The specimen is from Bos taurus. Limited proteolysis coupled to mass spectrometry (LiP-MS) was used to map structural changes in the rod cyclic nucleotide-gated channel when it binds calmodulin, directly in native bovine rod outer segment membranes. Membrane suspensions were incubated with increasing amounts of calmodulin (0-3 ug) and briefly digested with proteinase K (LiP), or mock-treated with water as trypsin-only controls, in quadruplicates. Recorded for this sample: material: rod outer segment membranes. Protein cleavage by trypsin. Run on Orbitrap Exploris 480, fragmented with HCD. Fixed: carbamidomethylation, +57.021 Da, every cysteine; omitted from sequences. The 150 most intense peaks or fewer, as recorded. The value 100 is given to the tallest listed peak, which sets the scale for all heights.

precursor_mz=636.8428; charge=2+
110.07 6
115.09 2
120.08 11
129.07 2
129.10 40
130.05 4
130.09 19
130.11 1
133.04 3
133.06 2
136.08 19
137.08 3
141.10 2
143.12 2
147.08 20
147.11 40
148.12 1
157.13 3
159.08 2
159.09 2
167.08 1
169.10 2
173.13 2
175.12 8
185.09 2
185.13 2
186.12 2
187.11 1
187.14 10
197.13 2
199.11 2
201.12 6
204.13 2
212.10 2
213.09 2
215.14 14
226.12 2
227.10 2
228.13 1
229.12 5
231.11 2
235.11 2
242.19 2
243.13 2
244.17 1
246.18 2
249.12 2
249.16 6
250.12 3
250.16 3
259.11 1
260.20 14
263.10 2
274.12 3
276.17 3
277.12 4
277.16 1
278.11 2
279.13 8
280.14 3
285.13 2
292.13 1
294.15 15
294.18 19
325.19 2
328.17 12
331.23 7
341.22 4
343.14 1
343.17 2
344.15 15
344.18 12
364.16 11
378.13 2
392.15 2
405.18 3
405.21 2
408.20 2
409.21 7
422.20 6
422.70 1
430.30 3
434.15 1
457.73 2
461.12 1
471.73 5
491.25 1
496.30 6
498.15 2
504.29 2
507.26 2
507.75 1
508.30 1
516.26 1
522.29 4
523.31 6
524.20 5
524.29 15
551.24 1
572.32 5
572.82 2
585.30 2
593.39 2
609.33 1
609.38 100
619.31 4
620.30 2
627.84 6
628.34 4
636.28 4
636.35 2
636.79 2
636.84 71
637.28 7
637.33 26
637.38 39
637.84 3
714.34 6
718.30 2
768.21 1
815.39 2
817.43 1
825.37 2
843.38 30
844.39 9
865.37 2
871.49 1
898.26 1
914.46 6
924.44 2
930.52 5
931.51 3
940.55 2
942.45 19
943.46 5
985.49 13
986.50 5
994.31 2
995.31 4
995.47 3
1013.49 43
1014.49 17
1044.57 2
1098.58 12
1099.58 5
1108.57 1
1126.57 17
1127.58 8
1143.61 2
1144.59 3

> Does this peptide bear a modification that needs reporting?
None.

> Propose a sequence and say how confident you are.
EGRLEEEVALK
Probability: 0.99
Alternatives: none in contention

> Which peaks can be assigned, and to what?
precursor 2+	636.84
b9	1013.49
y1	147.11
y1-H2O	129.10
b7	843.38
y1-NH3	130.09
b8	942.45
b10	1126.57
b9 M+1	1014.49
y2	260.20
a9	985.49
a10	1098.58
b7 M+1	844.39
b10 M+1	1127.58
y3	331.23
precursor-H2O 2+	627.84
b7 2+	422.20
a8	914.46
b6	714.34
b8 2+	471.73
b8 M+1	943.46
y8	930.52
a10 M+1	1099.58
a9 M+1	986.50
y10 2+	572.32
precursor-H2O 2+ M+1	628.34
y4	430.30
y8 M+1	931.51
b9-H2O	995.47
y2-H2O	242.19
b7-H2O	825.37
b5	585.30
a7	815.39
b3	343.17
b8-H2O	924.44
y10 2+ M+1	572.82
a2	159.08
b10-H2O	1108.57
y1-H2O M+1	130.11
b7 2+ M+1	422.70
y1 M+1	148.12
y7	817.43

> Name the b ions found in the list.
b3, b5, b6, b7, b8, b9 and b10.

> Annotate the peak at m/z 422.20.
The ion at m/z 422.20 is b7 2+, corresponding to the first 7 residues (EGRLEEE), charge 2+.

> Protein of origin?
Serine/threonine-protein phosphatase (PPP3CC, A0ABZ3NNI6), residues 49 to 59.